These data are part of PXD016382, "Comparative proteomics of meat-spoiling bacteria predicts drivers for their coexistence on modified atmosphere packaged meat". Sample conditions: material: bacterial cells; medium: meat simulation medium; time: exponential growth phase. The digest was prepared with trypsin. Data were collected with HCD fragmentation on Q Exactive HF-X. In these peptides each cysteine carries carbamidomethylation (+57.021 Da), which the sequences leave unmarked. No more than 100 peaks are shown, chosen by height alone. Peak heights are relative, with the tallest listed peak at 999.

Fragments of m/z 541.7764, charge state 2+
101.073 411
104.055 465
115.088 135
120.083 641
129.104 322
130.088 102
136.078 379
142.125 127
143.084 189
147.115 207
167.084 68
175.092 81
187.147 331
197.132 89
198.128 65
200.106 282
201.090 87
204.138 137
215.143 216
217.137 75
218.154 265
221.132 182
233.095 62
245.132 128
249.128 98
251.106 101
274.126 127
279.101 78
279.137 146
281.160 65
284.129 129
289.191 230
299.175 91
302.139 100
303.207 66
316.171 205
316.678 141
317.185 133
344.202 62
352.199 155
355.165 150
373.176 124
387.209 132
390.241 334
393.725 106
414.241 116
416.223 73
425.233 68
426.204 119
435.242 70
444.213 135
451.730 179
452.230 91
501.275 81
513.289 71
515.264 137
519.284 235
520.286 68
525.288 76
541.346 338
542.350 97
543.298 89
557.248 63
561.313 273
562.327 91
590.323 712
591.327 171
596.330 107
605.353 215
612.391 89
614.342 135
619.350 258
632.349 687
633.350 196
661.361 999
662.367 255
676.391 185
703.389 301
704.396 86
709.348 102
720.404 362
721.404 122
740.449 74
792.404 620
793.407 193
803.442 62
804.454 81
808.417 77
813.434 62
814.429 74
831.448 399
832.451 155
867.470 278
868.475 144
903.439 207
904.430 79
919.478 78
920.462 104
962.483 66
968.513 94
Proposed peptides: {"YDQAGLM(ox)LR": "90%"}
Modifications: oxidation on M7; Elemental formula: C46H75N13O15S; Calculated monoisotopic mass: 1081.5226 Da; Precursor error: +14.4 ppm; Cleavages seen: 5 of 8; Precursor neutral mass: 1081.538 Da
Assigned peaks:
mz,ion
435.24,y3
605.35,y5
676.39,y6
804.45,y7
919.48,y8
279.10,b2
612.39,y6-64
740.45,y7-64
451.73,y8-17^2
251.11,a2
101.07,imm(Q)
104.06,imm(M)
136.08,imm(Y)
452.23,y8-17^2 isotope
Another precursor seems to contribute: LTFTGSTAVGK (2+, m/z 541.31): y1 147.12, y2 204.14, b2 215.14, y3 303.21, b5 520.29, y6 562.33, y7 619.35, y9 867.47, y10 968.51